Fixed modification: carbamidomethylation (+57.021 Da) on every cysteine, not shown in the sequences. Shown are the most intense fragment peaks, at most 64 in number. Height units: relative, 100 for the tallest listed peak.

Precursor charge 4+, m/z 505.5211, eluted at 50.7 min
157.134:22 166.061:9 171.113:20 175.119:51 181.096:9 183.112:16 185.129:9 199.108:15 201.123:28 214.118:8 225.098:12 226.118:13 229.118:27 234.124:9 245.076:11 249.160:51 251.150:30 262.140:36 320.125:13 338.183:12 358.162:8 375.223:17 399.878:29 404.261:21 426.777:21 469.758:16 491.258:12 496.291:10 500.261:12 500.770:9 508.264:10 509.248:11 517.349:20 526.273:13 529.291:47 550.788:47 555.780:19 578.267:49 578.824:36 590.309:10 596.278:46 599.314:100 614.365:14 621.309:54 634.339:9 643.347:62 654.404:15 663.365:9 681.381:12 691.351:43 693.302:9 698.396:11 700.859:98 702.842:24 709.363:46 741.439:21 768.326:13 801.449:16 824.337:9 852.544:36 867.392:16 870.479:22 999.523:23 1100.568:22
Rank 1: IHSGGGSILPTEESHITKR
Estimated probability: 99%
Modified residues: none
Molecular formula: C86H143N27O29
Intensity explained: 48%
Bond coverage: 14 of 18
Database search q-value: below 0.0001
Protein match: Na(+)-translocating NADH-quinone reductase subunit F (nqrF, Q5LLL7)
Location: 81-99
Order not shown by the fragments: I1-H2, T17-K18
Annotated peaks: {"y(10)++": 599.314, "y(1)": 175.119, "b(7)-H2O": 578.267, "y(9)++": 550.788, "b(7)": 596.278, "b(8)": 709.363, "b(8)-H2O": 691.351, "b(2)": 251.150, "y(10)+++": 399.878, "internal SI": 201.123, "y(8)": 999.523, "y(9)": 1100.568, "y(7)": 870.479, "y(6)": 741.439, "y(3)": 404.261, "internal PT-CO": 171.113, "y(4)": 517.349, "internal SI-H2O": 183.112, "internal PT": 199.108, "y(5)": 654.404, "b(3)": 338.183, "y(8)++": 500.261, "internal HS": 225.098, "y(8)-H2O++": 491.258, "b(6)": 509.248, "y(17)+++": 590.309, "internal PT-H2O": 181.096}

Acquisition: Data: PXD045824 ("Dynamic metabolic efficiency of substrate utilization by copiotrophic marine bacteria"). The study's record names Alteromonas macleodii and Ruegeria pomeroyi DSS-3. For digestion, trypsin was used. Tandem mass spectra were obtained on Orbitrap Fusion.